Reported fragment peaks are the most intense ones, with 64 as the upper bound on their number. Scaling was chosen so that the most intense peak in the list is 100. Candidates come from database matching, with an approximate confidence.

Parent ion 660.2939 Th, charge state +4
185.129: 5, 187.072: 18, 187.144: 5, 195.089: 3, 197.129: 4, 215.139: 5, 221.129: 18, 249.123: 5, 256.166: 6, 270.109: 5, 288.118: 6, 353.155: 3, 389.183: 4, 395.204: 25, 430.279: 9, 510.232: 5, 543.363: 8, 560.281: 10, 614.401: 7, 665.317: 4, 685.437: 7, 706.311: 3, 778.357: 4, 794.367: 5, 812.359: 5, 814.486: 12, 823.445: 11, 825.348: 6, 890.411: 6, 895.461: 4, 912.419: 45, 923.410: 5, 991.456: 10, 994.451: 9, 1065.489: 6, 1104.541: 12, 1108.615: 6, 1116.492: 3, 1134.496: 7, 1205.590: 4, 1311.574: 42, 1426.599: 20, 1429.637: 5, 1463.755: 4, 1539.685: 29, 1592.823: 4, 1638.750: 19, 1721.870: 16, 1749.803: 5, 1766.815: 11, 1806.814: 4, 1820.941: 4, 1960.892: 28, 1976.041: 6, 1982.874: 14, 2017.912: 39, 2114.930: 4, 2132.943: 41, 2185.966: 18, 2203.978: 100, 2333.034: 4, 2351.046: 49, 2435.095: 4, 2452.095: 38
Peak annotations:
* 395.20 = y(3) +GYR
* 510.23 = y(4) +D
* 825.35 = y(6) +WE
* 1311.57 = y(10)
* 1426.60 = y(11) +D
* 1539.69 = y(12) +L
* 1638.75 = y(13) +V
* 1766.82 = y(14) +Q
* 912.42 = y(15)²⁺ +G
* 1960.89 = y(16) +H
* 2017.91 = y(17) +G
* 2132.94 = y(18) +D
* 2203.98 = y(19) +A
* 2351.05 = y(20) +F
* 2452.10 = y(21) +T
* 187.07 = b(2) +GE
* 288.12 = b(3) +T
* 1806.81 = y(15)-NH3
* 2114.93 = y(18)-H2O
* 2185.97 = y(19)-H2O
* 2333.03 = y(20)-H2O
* 270.11 = b(3)-H2O
* 706.31 = b(14)-NH3²⁺
* 1982.87 = b(18)-NH3
* 195.09 = int GH
* 221.13 = int TF-CO
* 249.12 = int TF
Leading candidate: GETFADGHGQVLDTNRDWEDGYR
Reliability: 99%
Alternatives: none
Precursor neutral mass: 2637.146 Da
Order not shown by the fragments: G1-E2, T14-D17, W18-E19, G21-R23

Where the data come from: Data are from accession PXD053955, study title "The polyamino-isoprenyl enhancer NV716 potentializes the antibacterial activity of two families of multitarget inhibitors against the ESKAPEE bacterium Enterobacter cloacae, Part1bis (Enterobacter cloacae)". Sample organism: Enterobacter cloacae. Sample conditions: strain: ATCC 23355; material: cell lysate; extract: streptavidin enrichment of click-labelled proteins. Proteins were cut into peptides with trypsin. Which instrument? Q Exactive Plus. Fragment m/z values are singly charged equivalents where a charge could be assigned, and as recorded otherwise.